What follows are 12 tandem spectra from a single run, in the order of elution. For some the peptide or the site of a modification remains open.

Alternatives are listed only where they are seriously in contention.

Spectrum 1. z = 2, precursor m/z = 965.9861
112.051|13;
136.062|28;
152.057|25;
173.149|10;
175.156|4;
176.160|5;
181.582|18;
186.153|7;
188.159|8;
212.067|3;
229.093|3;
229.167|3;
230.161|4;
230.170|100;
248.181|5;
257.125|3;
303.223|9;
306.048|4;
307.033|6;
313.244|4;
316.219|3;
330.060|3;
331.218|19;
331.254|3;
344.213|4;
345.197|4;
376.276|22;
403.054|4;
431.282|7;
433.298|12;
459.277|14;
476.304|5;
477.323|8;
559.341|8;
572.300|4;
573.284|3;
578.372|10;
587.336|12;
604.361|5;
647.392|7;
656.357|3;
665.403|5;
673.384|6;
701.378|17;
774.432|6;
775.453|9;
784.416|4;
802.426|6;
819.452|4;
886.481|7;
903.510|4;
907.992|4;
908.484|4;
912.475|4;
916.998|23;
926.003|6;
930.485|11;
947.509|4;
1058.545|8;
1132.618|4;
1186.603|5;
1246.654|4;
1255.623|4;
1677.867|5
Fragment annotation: y1 at 376.276, y2 at 477.323, y3 at 578.372, b1 at 331.218, b2 at 459.277, b3 at 587.336, b4 at 701.378, b5 at 802.426, b6 at 930.485, b7 at 1058.545, b8 at 1186.603, y4-H3PO4 at 647.392, y5-H3PO4 at 775.453, y6-H3PO4 at 903.510, y8-H3PO4 at 1132.618, y9-H3PO4 at 1246.654, b5-H2O at 784.416, b6-H2O at 912.475, b9-H3PO4 at 1255.623, a1 at 303.223, a2 at 431.282, a3 at 559.341, a4 at 673.384, a5 at 774.432, parent-H3PO4++ at 916.998, intact tag at 230.170
Proposed peptide: (+229.16)-TQQNTQQQS(+79.97)TTK(+229.16) (almost certain, 99%)

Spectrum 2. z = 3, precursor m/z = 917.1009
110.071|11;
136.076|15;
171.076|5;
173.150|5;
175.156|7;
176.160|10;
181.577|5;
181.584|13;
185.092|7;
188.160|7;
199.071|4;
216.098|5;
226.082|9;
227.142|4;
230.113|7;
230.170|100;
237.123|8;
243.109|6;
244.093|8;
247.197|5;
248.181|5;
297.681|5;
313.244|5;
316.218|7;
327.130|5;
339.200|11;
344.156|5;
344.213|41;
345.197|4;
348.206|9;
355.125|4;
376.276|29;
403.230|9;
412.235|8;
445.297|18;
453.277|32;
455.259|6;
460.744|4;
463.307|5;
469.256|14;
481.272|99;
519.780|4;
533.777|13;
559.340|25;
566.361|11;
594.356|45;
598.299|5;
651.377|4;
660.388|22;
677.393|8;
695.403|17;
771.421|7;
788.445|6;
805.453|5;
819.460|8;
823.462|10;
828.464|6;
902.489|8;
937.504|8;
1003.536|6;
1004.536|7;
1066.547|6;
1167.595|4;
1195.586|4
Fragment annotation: y1 at 376.276, b1 at 344.213, b2 at 481.272, b3 at 594.356, b3++ at 297.681, b4 at 695.403, b4++ at 348.206, b5 at 823.462, b5++ at 412.235, b6 at 937.504, b6++ at 469.256, b7 at 1066.547, b7++ at 533.777, b8 at 1195.586, b8++ at 598.299, y2-H3PO4 at 445.297, y3-H3PO4 at 559.340, y4-H3PO4 at 660.388, y5-H3PO4 at 788.445, y6-H3PO4 at 902.489, y7-H3PO4 at 1003.536, b4-H2O at 677.393, b4-H2O++ at 339.200, b5-H2O at 805.453, b5-H2O++ at 403.230, b6-NH3++ at 460.744, a1 at 316.218, a2 at 453.277, a3 at 566.361, a8 at 1167.595, internal-TN at 216.098, internal-NE-H2O at 226.082, internal-TQ at 230.113, internal-QN at 243.109, internal-NE at 244.093, internal-TQN at 344.156, imm H at 110.071, imm Y at 136.076, intact tag at 230.170, y7-H3PO4 isotope at 1004.536
Proposed peptide: (+229.16)-NHITQNEESTTYTNQTNS(+79.97)K(+229.16) isolated at M+1 (highly likely, 90%); (+229.16)-NHITQNEESTTYTNQT(+79.97)NSK(+229.16) isolated at M+1 (less likely, 10%)

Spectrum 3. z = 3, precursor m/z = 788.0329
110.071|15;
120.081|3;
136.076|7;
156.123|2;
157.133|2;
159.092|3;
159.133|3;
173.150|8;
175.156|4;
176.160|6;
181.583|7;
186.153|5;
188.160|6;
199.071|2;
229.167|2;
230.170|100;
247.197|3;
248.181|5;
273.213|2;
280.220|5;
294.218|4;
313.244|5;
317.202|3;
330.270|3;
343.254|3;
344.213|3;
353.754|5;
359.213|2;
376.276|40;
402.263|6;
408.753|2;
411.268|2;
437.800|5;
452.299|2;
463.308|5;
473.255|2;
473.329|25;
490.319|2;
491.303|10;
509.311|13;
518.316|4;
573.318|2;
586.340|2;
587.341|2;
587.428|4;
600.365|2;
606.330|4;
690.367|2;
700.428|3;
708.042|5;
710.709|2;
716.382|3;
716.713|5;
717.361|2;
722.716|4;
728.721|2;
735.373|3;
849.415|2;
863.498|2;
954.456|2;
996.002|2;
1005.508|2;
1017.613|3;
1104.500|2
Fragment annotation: y1 at 376.276, y2 at 491.303, y3 at 606.330, y4 at 735.373, y5 at 849.415, b1 at 587.428, b1++ at 294.218, y4-H2O at 717.361, b3-H3PO4++ at 402.263, b5-H3PO4 at 1017.613, b5-H3PO4++ at 509.311, imm F at 120.081, intact tag at 230.170
Proposed peptide: (+229.16)-K(+229.16)FS(+79.97)VDTS(+79.97)ENEDDK(+229.16) isolated at M+1 (about even, 40%); (+229.16)-K(+229.16)FS(+79.97)VDT(+79.97)SENEDDK(+229.16) isolated at M+1 (about even, 40%); (+229.16)-K(+229.16)FSVDT(+79.97)S(+79.97)ENEDDK(+229.16) isolated at M+1 (less likely, 10%)

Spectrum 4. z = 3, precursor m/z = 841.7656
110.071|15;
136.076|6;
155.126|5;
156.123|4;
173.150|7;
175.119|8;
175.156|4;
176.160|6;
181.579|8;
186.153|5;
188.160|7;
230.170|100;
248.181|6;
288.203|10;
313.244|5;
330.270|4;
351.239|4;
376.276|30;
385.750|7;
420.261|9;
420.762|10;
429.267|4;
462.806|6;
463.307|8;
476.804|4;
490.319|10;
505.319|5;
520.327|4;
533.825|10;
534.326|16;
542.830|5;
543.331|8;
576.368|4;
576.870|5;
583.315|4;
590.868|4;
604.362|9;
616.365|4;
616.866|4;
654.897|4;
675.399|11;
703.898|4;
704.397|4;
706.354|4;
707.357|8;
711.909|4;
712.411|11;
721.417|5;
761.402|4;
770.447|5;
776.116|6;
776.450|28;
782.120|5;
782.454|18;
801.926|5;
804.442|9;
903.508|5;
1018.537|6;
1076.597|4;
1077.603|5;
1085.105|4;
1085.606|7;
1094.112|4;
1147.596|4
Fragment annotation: y1 at 376.276, y2 at 490.319, y3 at 604.362, y4 at 675.399, y5 at 804.442, y6 at 903.508, y7 at 1018.537, b2++ at 351.239, b3-H3PO4++ at 385.750, intact tag at 230.170
Proposed peptide: (+229.16)-K(+229.16)NS(+79.97)S(+79.97)LNIQDVEANNK(+229.16) isolated at M+2 (more likely than not, 80%); (+229.16)-K(+229.16)NS(+79.97)S(+79.97)LN(+0.98)IQDVEANNK(+229.16) isolated at M+1 (less likely, 15%)

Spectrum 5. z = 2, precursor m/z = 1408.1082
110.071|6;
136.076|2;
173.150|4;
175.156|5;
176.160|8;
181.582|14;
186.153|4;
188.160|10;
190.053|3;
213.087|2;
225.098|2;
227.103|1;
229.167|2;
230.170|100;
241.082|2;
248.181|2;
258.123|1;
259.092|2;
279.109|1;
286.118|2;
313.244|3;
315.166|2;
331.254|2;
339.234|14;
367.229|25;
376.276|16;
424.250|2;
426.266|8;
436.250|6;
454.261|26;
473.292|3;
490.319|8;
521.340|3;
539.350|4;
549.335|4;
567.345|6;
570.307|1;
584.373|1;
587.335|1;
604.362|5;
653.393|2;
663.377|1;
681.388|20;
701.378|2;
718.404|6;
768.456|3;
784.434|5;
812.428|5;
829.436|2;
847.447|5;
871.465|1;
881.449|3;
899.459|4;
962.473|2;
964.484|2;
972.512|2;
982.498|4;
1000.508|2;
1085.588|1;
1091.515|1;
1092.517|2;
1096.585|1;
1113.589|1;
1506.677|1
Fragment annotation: y1 at 376.276, y2 at 490.319, y3 at 604.362, y4 at 718.404, y5 at 847.447, y6 at 962.473, y7 at 1091.515, b1 at 367.229, b2 at 454.261, b3 at 567.345, b4 at 681.388, b5 at 812.428, b6 at 899.459, b7 at 1000.508, b8 at 1113.589, y2-NH3 at 473.292, y3-NH3 at 587.335, y4-NH3 at 701.378, y5-H2O at 829.436, b2-H2O at 436.250, b3-H2O at 549.335, b4-H2O at 663.377, b6-H2O at 881.449, b7-H2O at 982.498, a1 at 339.234, a2 at 426.266, a3 at 539.350, a4 at 653.393, a5 at 784.434, a6 at 871.465, a7 at 972.512, internal-EE-H2O at 241.082, internal-EE at 259.092, internal-SIN at 315.166, imm H at 110.071, intact tag at 230.170, y7 isotope at 1092.517
Proposed peptide: (+229.16)-HSINMSTLS(+79.97)S(+79.97)FEEDENNNK(+229.16) isolated at M+1 (almost certain, 98%)

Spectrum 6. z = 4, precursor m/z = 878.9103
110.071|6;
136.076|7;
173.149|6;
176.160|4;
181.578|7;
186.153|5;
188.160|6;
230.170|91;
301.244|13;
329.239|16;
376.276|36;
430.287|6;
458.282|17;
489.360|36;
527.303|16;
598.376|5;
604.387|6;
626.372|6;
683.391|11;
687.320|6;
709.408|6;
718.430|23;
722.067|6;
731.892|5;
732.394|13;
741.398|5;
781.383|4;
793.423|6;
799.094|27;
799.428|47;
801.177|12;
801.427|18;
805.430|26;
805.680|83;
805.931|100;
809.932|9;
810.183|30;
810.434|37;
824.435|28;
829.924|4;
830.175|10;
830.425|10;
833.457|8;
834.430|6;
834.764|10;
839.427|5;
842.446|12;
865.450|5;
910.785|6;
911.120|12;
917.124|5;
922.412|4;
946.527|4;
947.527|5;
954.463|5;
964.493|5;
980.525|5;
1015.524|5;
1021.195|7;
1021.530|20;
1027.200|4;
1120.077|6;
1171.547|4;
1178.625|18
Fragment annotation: y1 at 376.276, y2 at 489.360, y3 at 604.387, y4 at 718.430, y5 at 833.457, y6 at 980.525, y8 at 1178.625, y12++ at 946.527, y13+++ at 683.391, b1 at 329.239, b2 at 458.282, b3-H3PO4 at 527.303, b4-H3PO4 at 626.372, b6-H3PO4 at 842.446, b6-H2O at 922.412, a1 at 301.244, a2 at 430.287, parent+++ at 1171.547, imm Y at 136.076, intact tag at 230.170
Proposed peptide: (+229.16)-VES(+79.97)VTDY(+79.97)S(+79.97)DRENLK(+229.16)PTFDNDIK(+229.16) (more likely than not, 65%); (+229.16)-VES(+79.97)VT(+79.97)DYS(+79.97)DRENLK(+229.16)PTFDNDIK(+229.16) (less likely, 20%); (+229.16)-VES(+79.97)VT(+79.97)DY(+79.97)SDRENLK(+229.16)PTFDNDIK(+229.16) (less likely, 10%)

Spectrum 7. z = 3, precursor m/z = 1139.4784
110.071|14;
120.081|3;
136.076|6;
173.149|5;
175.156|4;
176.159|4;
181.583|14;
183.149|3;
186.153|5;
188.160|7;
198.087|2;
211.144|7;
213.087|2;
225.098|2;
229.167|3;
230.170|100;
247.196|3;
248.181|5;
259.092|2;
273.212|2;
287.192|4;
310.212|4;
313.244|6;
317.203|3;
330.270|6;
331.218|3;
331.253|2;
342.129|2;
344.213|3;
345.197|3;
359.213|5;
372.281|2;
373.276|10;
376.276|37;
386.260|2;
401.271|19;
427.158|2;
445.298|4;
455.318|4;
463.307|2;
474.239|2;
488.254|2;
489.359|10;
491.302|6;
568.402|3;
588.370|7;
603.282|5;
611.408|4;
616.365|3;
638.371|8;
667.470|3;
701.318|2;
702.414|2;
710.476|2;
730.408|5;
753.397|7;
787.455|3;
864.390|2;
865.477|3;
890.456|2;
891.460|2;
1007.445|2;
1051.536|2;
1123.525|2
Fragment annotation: nothing assigned
Proposed peptide: unassigned

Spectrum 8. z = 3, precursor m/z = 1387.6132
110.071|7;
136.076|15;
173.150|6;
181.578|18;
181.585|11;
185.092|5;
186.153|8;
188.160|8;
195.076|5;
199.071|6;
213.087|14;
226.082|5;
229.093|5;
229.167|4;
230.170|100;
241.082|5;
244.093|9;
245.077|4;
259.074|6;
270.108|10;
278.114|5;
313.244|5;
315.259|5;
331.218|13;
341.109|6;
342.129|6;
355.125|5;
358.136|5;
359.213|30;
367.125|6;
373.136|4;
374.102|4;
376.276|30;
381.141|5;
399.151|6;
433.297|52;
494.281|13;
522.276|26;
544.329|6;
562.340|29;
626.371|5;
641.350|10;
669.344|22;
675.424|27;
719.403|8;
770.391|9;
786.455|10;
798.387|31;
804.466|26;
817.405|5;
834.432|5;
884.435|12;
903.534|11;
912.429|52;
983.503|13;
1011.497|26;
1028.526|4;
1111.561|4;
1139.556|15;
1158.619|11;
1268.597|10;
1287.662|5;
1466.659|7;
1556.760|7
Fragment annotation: y1 at 376.276, y2 at 433.297, y3 at 562.340, y4 at 675.424, y5 at 804.466, y6 at 903.534, b1 at 359.213, b2 at 522.276, b3 at 669.344, b4 at 798.387, b5 at 912.429, b6 at 1011.497, b7 at 1139.556, b8 at 1268.597, y3-H2O at 544.329, y5-H2O at 786.455, y9-H3PO4 at 1158.619, y10-H3PO4 at 1287.662, y13-H3PO4 at 1556.760, b10-CH4SO at 1466.659, a1 at 331.218, a2 at 494.281, a3 at 641.350, a4 at 770.391, a5 at 884.435, a6 at 983.503, a7 at 1111.561, internal-PD-CO at 185.092, internal-PD at 213.087, internal-EN-H2O at 226.082, internal-NN at 229.093, internal-EN at 244.093, internal-DE at 245.077, internal-GPD at 270.108, internal-NY at 278.114, internal-PDE at 342.129, internal-NEE-H2O at 355.125, internal-NNE at 358.136, internal-NEE at 373.136, internal-GPDE at 399.151, imm Y at 136.076, intact tag at 230.170
Proposed peptide: (+229.16)-EYFENVQEM(+15.99)DVNNEENYIGPDEGS(+79.97)EVELEGK(+229.16) isolated at M+1 (almost certain, 99%)

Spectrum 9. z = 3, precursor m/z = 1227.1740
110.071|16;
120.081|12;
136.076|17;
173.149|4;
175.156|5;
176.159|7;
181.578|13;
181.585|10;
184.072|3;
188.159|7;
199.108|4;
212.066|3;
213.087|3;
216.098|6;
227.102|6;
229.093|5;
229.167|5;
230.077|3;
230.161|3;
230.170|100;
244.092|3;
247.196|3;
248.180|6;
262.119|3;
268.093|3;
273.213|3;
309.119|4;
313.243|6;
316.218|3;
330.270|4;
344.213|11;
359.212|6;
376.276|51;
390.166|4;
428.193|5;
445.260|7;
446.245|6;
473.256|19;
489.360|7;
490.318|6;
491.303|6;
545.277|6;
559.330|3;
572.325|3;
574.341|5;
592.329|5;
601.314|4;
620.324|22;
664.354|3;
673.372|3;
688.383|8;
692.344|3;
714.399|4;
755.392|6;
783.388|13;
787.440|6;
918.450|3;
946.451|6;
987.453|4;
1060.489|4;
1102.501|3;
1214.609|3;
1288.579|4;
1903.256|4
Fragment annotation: y1 at 376.276, y2 at 491.303, b1 at 344.213, b2 at 473.256, b3 at 620.324, b4 at 783.388, b5 at 946.451, b6 at 1060.489, b8 at 1288.579, y3-H3PO4 at 574.341, y4-H3PO4 at 688.383, a1 at 316.218, a2 at 445.260, a3 at 592.329, a4 at 755.392, a5 at 918.450, imm F at 120.081, imm Y at 136.076, intact tag at 230.170
Proposed peptide: (+229.16)-NEFYYNNNINTENNFNFNDS(+79.97)DNT(+79.97)DK(+229.16) isolated at M+1 (more likely than not, 75%); (+229.16)-NEFYYNNNINT(+79.97)ENNFNFNDSDNT(+79.97)DK(+229.16) isolated at M+1 (less likely, 5%); something unlisted (less likely, 20%)

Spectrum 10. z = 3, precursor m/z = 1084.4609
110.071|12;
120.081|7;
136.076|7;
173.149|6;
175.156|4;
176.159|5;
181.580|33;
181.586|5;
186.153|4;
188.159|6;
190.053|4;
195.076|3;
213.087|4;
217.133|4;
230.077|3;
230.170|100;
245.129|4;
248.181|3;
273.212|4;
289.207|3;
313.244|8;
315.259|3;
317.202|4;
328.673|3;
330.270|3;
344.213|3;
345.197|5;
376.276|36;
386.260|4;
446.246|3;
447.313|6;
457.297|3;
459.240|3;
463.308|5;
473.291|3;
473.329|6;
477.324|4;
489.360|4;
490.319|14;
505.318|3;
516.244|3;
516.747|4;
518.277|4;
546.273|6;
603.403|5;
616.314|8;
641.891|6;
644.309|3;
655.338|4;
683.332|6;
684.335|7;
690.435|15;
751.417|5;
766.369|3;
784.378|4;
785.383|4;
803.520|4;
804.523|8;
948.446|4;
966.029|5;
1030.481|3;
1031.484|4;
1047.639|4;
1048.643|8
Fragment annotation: y1 at 376.276, y2 at 490.319, y3 at 603.403, y4 at 690.435, y5 at 803.520, y7 at 1047.639, b1 at 345.197, b2 at 459.240, b3 at 546.273, b4 at 683.332, b5 at 784.378, y2-NH3 at 473.291, b5-H2O at 766.369, b7-H3PO4 at 1030.481, a1 at 317.202, a3 at 518.277, a4 at 655.338, imm H at 110.071, imm F at 120.081, imm Y at 136.076, intact tag at 230.170
Proposed peptide: (+229.16)-DNSHTYT(+79.97)S(+79.97)S(+79.97)GDDNLNNPFISLNK(+229.16) (about even, 55%); (+229.16)-DNSHTY(+79.97)TS(+79.97)S(+79.97)GDDNLNNPFISLNK(+229.16) (less likely, 10%); (+229.16)-DNSHTY(+79.97)T(+79.97)SS(+79.97)GDDNLNNPFISLNK(+229.16) (less likely, 5%); (+229.16)-DNSHTY(+79.97)T(+79.97)S(+79.97)SGDDNLNNPFISLNK(+229.16) (less likely, 5%); something unlisted (less likely, 25%)

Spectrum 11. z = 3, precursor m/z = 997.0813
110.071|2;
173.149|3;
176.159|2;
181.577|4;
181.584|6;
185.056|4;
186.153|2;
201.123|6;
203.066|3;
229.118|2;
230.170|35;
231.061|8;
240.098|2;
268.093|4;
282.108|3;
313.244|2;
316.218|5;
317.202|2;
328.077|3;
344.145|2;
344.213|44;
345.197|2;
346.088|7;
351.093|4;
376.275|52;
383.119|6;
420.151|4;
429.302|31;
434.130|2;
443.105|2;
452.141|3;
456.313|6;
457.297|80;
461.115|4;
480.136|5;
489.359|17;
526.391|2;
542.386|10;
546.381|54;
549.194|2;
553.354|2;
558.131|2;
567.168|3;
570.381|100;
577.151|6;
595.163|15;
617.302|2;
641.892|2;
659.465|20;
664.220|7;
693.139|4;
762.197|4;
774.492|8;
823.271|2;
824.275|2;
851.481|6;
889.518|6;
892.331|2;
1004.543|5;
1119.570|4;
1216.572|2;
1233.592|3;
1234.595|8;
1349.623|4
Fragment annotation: y1 at 376.275, y2 at 489.359, y3 at 546.381, y4 at 659.465, y5 at 774.492, y6 at 889.518, y7 at 1004.543, y8 at 1119.570, y9 at 1234.595, y10 at 1349.623, b1 at 344.213, b2 at 457.297, b3 at 570.381, b3-NH3 at 553.354, b6-H3PO4 at 851.481, a1 at 316.218, a2 at 429.302, a3 at 542.386, internal-DL-CO at 201.123, internal-DD-CO at 203.066, internal-DL at 229.118, internal-DD at 231.061, internal-DLD at 344.145, internal-DDD at 346.088, internal-DDDD at 461.115, intact tag at 230.170
Proposed peptide: (+229.16)-NILPS(+79.97)DS(+79.97)S(+79.97)EDLDDDDDDLGLK(+229.16) (highly likely, 95%)

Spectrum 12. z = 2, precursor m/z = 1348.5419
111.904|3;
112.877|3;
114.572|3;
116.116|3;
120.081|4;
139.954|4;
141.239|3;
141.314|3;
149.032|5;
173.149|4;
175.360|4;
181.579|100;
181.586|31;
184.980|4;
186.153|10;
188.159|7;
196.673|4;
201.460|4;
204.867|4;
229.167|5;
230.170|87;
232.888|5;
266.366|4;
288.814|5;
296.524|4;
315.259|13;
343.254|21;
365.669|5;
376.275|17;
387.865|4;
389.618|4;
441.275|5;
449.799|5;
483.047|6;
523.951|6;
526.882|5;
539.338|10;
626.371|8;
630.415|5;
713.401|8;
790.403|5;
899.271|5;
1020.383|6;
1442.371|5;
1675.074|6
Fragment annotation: y1 at 376.275, y2 at 539.338, y3 at 626.371, y4 at 713.401, y14++ at 1020.383, b1 at 343.254, a1 at 315.259, imm F at 120.081, intact tag at 230.170
Proposed peptide: (+229.16)-IFS(+79.97)DDDES(+79.97)EES(+79.97)FLSSYK(+229.16) (about even, 55%); something unlisted (about even, 45%)

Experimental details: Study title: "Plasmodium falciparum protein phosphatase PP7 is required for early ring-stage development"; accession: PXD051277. This sample is of Plasmodium falciparum 3D7 origin. Recorded for this sample: strain: 3D7 DiCre PP7-HA:loxP; material: schizonts (saponin-lysed parasite pellet); medium: RPMI 1640 with Albumax II in human erythrocytes; extract: SMOAC phosphopeptide enrichment, basic reversed-phase fractionation; tmt channels: vehicle (DMSO) vs rapamycin-induced PP7 disruption, 5 each; fraction: fraction 4. The proteins underwent trypsin digestion. MS/MS on Orbitrap Eclipse, fragmentation by HCD.